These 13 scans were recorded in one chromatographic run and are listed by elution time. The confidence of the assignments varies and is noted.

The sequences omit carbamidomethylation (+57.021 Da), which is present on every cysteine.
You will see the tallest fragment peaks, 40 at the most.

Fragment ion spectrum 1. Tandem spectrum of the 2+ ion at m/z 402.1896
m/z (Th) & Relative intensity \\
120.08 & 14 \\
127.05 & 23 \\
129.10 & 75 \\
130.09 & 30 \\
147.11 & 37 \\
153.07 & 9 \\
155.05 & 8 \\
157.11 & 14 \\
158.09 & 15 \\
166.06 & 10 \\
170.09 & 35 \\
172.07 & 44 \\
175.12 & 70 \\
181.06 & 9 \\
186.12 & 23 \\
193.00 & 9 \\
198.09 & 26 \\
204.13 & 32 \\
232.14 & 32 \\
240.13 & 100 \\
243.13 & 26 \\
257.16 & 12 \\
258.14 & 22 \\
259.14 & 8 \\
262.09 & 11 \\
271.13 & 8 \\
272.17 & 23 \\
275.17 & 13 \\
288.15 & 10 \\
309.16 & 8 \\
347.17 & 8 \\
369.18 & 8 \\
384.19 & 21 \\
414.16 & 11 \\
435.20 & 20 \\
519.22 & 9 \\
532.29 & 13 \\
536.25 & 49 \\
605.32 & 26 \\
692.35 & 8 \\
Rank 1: N(-nh3)GITCQK 0.60
Labelled peaks: 240.13 a(3) | 129.10 y(1)-H2O | 536.25 y(4) | 147.11 y(1) | 130.09 y(1)-NH3 | 127.05 a(2) | 258.14 y(2)-NH3 | 435.20 y(3) | 275.17 y(2) | 257.16 y(2)-H2O | 519.22 y(4)-NH3 | 155.05 b(2) | 369.18 b(4)

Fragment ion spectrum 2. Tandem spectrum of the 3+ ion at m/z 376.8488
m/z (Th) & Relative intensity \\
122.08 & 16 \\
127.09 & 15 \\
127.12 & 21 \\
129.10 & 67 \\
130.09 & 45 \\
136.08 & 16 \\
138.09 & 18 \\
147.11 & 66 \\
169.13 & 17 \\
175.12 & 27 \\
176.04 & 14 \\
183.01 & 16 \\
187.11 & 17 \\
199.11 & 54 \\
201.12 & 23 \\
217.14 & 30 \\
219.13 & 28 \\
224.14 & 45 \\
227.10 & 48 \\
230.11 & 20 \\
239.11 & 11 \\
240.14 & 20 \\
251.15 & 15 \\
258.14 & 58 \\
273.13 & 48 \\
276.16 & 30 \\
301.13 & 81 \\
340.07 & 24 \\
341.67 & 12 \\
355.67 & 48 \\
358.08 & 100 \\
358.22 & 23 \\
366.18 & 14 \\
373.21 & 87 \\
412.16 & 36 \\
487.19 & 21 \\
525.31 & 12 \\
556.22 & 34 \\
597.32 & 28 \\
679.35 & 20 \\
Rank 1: HYEGST(-h2o)VPEK 0.45; or HYEGS(-h2o)TVPEK 0.30; or HYE(-h2o)GSTVPEK 0.10
Labelled peaks (best match): 373.21 y(3) | 301.13 b(2) | 129.10 y(1)-H2O | 147.11 y(1) | 258.14 y(2)-H2O | 199.11 int PE-CO | 227.10 int PE | 273.13 a(2) | 130.09 y(1)-NH3 | 412.16 b(3)-H2O | 556.22 b(5)-H2O | 276.16 y(2) | 487.19 b(4) | 187.11 y(3) 2+ | 136.08 imm Y | 341.67 y(7)-NH3 2+

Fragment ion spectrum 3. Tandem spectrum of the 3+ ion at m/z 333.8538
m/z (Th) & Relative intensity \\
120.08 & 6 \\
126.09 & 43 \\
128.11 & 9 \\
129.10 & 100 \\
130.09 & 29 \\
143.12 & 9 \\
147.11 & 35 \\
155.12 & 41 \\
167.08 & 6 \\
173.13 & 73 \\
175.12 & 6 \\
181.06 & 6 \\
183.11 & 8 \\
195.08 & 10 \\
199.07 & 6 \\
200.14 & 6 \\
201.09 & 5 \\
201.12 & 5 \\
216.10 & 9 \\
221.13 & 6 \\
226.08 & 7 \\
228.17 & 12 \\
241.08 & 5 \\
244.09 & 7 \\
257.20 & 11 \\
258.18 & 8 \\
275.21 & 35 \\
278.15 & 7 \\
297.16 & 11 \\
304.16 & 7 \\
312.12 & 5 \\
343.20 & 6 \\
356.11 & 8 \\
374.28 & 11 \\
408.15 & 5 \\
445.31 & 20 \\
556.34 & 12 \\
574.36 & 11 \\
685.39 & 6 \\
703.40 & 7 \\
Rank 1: none found

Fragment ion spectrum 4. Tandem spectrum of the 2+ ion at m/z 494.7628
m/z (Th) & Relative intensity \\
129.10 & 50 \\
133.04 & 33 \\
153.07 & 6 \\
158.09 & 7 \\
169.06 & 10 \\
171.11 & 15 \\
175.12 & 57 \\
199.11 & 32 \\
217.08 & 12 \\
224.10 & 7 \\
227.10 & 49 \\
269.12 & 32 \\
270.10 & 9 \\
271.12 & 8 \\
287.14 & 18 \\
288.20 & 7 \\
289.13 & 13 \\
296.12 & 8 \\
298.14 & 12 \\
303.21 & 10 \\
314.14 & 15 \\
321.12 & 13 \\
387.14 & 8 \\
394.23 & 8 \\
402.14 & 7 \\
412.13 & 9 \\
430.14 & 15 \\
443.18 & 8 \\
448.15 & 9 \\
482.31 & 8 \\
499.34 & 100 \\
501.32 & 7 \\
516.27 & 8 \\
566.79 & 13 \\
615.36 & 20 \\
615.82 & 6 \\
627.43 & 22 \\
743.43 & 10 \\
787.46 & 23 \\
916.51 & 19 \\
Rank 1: SGTQNNVLR 0.99
Labelled peaks: 175.12 y(1) | 615.36 y(5) | 743.43 y(6) | 158.09 y(1)-NH3 | 501.32 y(4) | 288.20 y(2)

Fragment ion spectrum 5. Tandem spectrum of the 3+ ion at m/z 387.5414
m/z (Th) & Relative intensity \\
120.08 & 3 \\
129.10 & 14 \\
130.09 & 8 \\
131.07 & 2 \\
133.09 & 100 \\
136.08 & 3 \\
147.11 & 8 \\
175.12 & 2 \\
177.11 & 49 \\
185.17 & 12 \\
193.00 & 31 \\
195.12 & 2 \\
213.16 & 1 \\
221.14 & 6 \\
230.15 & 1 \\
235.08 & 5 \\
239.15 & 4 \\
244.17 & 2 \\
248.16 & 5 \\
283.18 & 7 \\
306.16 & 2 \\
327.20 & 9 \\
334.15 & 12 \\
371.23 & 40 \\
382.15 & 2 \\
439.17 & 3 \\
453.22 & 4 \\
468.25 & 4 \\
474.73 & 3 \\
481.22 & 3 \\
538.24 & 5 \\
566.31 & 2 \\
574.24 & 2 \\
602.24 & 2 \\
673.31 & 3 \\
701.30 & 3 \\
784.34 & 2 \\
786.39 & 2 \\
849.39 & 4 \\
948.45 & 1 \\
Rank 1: VLVD(-h2o)HFGYTK 0.40
Labelled peaks: 129.10 y(1)-H2O | 185.17 a(2) | 147.11 y(1) | 130.09 y(1)-NH3 | 248.16 y(2) | 849.39 y(7) | 468.25 y(4) | 136.08 imm Y | 474.73 y(8) 2+ | 120.08 imm F | 213.16 b(2) | 948.45 y(8) | 230.15 y(2)-H2O

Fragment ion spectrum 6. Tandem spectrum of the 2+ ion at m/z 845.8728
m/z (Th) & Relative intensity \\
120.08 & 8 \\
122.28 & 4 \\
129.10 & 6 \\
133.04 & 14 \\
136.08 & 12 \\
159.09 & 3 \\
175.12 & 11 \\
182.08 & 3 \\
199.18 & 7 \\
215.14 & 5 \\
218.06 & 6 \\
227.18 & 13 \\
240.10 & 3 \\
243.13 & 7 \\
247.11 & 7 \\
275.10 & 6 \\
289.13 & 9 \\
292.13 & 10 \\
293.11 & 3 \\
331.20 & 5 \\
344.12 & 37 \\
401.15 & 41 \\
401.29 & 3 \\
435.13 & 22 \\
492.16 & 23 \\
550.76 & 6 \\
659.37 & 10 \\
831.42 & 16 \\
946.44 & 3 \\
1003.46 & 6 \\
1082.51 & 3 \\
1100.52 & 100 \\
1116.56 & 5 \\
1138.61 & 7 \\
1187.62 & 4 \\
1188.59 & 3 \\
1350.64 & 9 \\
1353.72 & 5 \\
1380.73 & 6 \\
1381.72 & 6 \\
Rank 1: (pyro)-EYCGVPGDGDEELLR 0.70
Labelled peaks: 1100.52 y(10) | 492.16 b(4) | 435.13 b(3) | 831.42 y(7) | 133.04 imm C(cam) | 227.18 int LL | 136.08 imm Y | 175.12 y(1) | 659.37 y(5) | 243.13 int EL | 199.18 int LL-CO | 247.11 a(2) | 1003.46 y(9) | 275.10 b(2) | 550.76 y(10) 2+ | 218.06 int CG | 215.14 int EL-CO | 946.44 y(8) | 1082.51 y(10)-H2O | 401.29 y(3)

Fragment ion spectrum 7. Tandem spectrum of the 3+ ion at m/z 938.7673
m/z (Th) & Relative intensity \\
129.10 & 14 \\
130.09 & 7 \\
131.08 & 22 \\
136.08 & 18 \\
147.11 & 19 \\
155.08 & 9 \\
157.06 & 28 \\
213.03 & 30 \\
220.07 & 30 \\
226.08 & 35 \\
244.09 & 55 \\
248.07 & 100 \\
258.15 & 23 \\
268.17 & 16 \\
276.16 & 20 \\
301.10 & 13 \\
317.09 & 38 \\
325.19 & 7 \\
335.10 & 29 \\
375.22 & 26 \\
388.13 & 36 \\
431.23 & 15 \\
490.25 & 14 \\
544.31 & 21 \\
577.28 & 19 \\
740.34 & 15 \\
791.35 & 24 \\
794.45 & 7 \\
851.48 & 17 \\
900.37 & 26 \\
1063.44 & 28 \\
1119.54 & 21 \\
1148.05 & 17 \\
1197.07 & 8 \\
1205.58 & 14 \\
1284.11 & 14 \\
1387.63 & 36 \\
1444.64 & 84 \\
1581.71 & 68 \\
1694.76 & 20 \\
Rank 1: SCSANGPGLYLIHGPNLYCYSDVEK 0.99
Labelled peaks: 248.07 b(2) | 1444.64 y(12) | 1581.71 y(13) | 317.09 b(3)-H2O | 1387.63 y(11) | 388.13 b(4)-H2O | 220.07 a(2) | 335.10 b(3) | 1063.44 y(8) | 375.22 y(3) | 900.37 y(7) | 791.35 y(13) 2+ | 258.15 y(2)-H2O | 544.31 int PGLYL | 1119.54 y(19) 2+ | 276.16 y(2) | 1694.76 y(14) | 577.28 y(5) | 147.11 y(1) | 136.08 imm Y | 1148.05 y(20) 2+ | 268.17 int PGL | 740.34 y(6) | 431.23 int PGLY | 129.10 y(1)-H2O | 490.25 y(4) | 1284.11 y(23) 2+ | 155.08 int GP | 325.19 int PNL | 130.09 y(1)-NH3

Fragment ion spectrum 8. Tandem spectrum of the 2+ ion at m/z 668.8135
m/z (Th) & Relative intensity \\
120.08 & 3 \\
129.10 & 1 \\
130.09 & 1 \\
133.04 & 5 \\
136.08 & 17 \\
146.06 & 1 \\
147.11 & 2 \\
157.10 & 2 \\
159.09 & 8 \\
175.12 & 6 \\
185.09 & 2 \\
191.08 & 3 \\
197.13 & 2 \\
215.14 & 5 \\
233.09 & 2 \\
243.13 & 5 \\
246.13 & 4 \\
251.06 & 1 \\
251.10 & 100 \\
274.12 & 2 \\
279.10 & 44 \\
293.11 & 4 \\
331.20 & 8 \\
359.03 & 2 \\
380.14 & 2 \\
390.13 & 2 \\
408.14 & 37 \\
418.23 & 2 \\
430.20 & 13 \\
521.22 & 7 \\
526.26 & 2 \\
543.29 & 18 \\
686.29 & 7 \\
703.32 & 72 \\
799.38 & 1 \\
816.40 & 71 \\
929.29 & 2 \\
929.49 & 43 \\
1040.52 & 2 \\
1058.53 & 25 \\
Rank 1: DYELLCLD(-h2o)GTR 0.55; or DYELLCLDGT(-h2o)R 0.35
Labelled peaks (best match): 251.10 a(2) | 703.32 y(6) | 816.40 y(7) | 279.10 b(2) | 929.49 y(8) | 408.14 b(3) | 1058.53 y(9) | 543.29 y(5) | 136.08 imm Y | 430.20 y(4) | 521.22 b(4) | 686.29 y(6)-NH3 | 175.12 y(1) | 215.14 int EL-CO | 243.13 int EL | 133.04 imm C(cam) | 293.11 int YE | 246.13 int LC-CO | 1040.52 y(9)-H2O | 274.12 int LC | 380.14 a(3) | 390.13 b(3)-H2O | 526.26 y(5)-NH3 | 799.38 y(7)-NH3

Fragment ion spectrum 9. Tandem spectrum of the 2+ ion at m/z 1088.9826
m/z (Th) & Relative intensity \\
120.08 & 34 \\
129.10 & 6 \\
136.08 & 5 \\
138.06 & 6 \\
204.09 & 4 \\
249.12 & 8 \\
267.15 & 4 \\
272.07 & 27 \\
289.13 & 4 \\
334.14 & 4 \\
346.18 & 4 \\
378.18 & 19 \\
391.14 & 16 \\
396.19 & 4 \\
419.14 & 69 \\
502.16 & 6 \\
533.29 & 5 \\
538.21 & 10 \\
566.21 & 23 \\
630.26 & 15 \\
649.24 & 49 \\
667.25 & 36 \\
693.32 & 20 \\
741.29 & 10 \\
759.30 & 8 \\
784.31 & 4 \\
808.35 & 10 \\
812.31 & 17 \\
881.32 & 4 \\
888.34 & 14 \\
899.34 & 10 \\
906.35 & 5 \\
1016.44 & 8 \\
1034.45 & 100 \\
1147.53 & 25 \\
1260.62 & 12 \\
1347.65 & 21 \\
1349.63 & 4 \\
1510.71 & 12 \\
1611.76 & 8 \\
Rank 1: CQ(-nh3)FFTYSLLPEDCKEEK 0.75
Labelled peaks: 1034.45 y(8) | 419.14 b(3) | 649.24 b(5)-H2O | 667.25 b(5) | 120.08 imm F | 272.07 b(2) | 1147.53 y(9) | 566.21 b(4) | 1347.65 y(11) | 693.32 y(5) | 378.18 int FFT-H2O | 812.31 b(6)-H2O | 391.14 a(3) | 630.26 int PEDCK | 1510.71 y(12) | 1260.62 y(10) | 808.35 y(6) | 538.21 a(4) | 899.34 b(7)-H2O | 1611.76 y(13) | 249.12 int FT | 1016.44 y(8)-H2O | 759.30 int PEDCKE | 129.10 y(1)-H2O | 502.16 int PEDC | 533.29 y(4) | 136.08 imm Y | 396.19 int FFT | 289.13 int CK

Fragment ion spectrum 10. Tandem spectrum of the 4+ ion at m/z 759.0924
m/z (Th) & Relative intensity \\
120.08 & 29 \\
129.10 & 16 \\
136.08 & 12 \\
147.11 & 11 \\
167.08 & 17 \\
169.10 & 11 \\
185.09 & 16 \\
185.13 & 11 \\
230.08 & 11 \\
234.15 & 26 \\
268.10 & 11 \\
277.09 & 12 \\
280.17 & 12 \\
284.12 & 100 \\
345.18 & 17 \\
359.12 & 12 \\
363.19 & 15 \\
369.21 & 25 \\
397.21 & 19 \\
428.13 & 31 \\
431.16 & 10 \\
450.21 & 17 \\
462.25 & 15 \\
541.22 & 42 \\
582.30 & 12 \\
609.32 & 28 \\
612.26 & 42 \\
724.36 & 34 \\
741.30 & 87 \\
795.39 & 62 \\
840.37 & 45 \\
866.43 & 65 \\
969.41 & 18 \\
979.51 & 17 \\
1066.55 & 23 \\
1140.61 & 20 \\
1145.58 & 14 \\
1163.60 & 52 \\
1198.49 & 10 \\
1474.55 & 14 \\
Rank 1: (carb)-SHCIAEVENDEM(ox)PADLPSLAADFVESK 0.85
Labelled peaks: 284.12 int PAD | 741.30 b(6) | 866.43 y(8) | 795.39 y(7) | 1163.60 y(11) | 840.37 b(7) | 541.22 b(4) | 612.26 b(5) | 724.36 y(6) | 428.13 b(3) | 120.08 imm F | 609.32 y(5) | 234.15 y(2) | 369.21 int PSLA | 1066.55 y(10) | 397.21 int PADL | 969.41 b(8) | 167.08 int PS-H2O | 345.18 y(3)-H2O | 979.51 y(9) | 129.10 y(1)-H2O | 185.09 int PS | 363.19 y(3) | 462.25 y(4) | 1474.55 b(12) | 1145.58 y(11)-H2O | 277.09 int EM(ox) | 582.30 y(11) 2+ | 359.12 int END | 147.11 y(1) | 185.13 int IA | 268.10 b(2) | 169.10 int PA | 230.08 int ND | 1198.49 b(10) | 431.16 int M(ox)PAD

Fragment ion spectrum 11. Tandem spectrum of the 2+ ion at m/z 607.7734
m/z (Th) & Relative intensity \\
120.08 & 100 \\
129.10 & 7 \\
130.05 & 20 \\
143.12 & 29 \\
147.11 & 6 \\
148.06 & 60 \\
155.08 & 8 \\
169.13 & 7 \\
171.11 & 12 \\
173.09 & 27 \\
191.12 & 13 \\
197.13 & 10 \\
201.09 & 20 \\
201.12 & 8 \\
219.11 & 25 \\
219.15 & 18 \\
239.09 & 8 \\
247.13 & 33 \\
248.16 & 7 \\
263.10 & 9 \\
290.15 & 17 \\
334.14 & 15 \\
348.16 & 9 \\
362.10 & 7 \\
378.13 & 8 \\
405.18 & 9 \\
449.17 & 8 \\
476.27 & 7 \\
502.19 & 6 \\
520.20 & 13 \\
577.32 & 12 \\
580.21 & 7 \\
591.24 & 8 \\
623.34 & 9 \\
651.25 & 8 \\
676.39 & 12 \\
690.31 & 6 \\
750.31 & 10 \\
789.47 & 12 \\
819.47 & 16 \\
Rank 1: AVMDDFAAFVE 0.75
Labelled peaks: 120.08 imm F | 148.06 y(1) | 247.13 y(2) | 143.12 a(2) | 219.11 int FA | 130.05 y(1)-H2O | 290.15 int FAA | 334.14 int DFA | 191.12 int FA-CO | 171.11 b(2) | 750.31 b(7) | 405.18 int DFAA | 263.10 int DF | 449.17 int DDFA | 378.13 int DDF | 362.10 int MDD

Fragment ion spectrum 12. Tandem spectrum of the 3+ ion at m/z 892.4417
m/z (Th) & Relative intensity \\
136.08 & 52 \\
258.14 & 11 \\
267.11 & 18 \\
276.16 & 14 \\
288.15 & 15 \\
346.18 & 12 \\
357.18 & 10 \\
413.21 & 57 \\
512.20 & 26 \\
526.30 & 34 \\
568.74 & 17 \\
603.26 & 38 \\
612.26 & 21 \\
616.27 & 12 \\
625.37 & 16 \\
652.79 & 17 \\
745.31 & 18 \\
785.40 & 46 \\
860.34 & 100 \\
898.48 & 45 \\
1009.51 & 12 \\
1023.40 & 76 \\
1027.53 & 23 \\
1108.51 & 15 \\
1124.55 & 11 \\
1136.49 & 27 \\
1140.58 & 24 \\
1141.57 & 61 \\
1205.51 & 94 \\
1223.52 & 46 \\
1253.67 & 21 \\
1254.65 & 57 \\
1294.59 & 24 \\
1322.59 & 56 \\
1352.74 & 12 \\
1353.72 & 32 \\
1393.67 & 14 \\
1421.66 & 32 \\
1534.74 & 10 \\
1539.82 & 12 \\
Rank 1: RMPCAEDYLSVVLNQ(deam)LCVLHEK 0.85; or RMPCAEDYLSVVLNQLCVLHEK with an M+1 precursor 0.10; or RMPCAEDYLSVVLN(deam)QLCVLHEK 0.05
Labelled peaks (best match): 860.34 b(7) | 1205.51 b(10)-H2O | 1023.40 b(8) | 1141.57 y(9) | 1254.65 y(10) | 413.21 y(3) | 1322.59 b(11) | 136.08 imm Y | 785.40 y(6) | 1223.52 b(10) | 898.48 y(7) | 603.26 b(10)-H2O 2+ | 526.30 y(4) | 1353.72 y(11) | 1421.66 b(12) | 1136.49 b(9) | 512.20 b(8) 2+ | 1294.59 a(11) | 1027.53 y(8) | 612.26 b(10) 2+ | 267.11 int HE | 745.31 b(6) | 652.79 b(11)-H2O 2+ | 568.74 b(9) 2+ | 625.37 y(5) | 288.15 b(2) | 1393.67 a(12) | 276.16 y(2) | 616.27 b(5) | 1539.82 y(13) | 1009.51 y(8)-H2O | 1124.55 y(9)-NH3 | 258.14 y(2)-H2O | 357.18 int LNQ(deam) | 1534.74 b(13)

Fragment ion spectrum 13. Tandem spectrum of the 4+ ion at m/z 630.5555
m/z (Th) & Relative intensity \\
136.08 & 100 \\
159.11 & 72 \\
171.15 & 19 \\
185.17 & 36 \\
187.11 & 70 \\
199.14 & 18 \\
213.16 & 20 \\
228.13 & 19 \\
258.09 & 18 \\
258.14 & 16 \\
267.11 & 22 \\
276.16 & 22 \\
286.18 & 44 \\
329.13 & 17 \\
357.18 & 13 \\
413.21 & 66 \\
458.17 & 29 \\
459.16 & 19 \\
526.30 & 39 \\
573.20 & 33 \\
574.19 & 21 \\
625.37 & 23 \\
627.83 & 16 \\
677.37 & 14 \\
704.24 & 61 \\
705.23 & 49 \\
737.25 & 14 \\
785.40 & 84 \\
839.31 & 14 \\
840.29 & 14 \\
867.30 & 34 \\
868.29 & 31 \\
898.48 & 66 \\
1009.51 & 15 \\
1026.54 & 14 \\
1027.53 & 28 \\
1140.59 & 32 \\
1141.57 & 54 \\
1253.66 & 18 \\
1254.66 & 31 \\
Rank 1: MPCAEDYLSVVLN(deam)QLCVLHEK 0.90; or MPCAEDYLSVVLNQ(deam)LCVLHEK 0.10
Labelled peaks (best match): 136.08 imm Y | 785.40 y(6) | 159.11 int SV-CO | 187.11 int SV | 413.21 y(3) | 898.48 y(7) | 704.24 b(6) | 1141.57 y(9) | 286.18 int SVV | 526.30 y(4) | 185.17 int VL-CO | 867.30 b(7) | 573.20 int PCAED | 1254.66 y(10) | 458.17 int PCAE | 625.37 y(5) | 276.16 y(2) | 267.11 int HE | 213.16 int VL | 171.15 int VV-CO | 258.09 int PC | 199.14 int VV | 329.13 int PCA | 258.14 y(2)-H2O | 627.83 y(10) 2+ | 1009.51 y(8)-NH3 | 677.37 y(11) 2+ | 1026.54 y(8) | 839.31 a(7) | 357.18 int LN(deam)Q

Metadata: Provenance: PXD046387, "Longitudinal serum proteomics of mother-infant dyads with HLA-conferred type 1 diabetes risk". Organism of origin: Homo sapiens. Serum proteomes were profiled longitudinally in mother-infant dyads with HLA-conferred type 1 diabetes susceptibility, where infants were weaned to extensively hydrolyzed or regular infant formula. Maternal samples were taken in pregnancy, at delivery and postpartum, and infant samples from cord blood onward, to study feeding effects, dyad correlations and perinatal and age-related changes. Sample conditions: material: serum; clinical group: HLA-conferred type 1 diabetes risk. Digested with trypsin. Fragmentation was carried out by HCD, with Q Exactive HF as the instrument.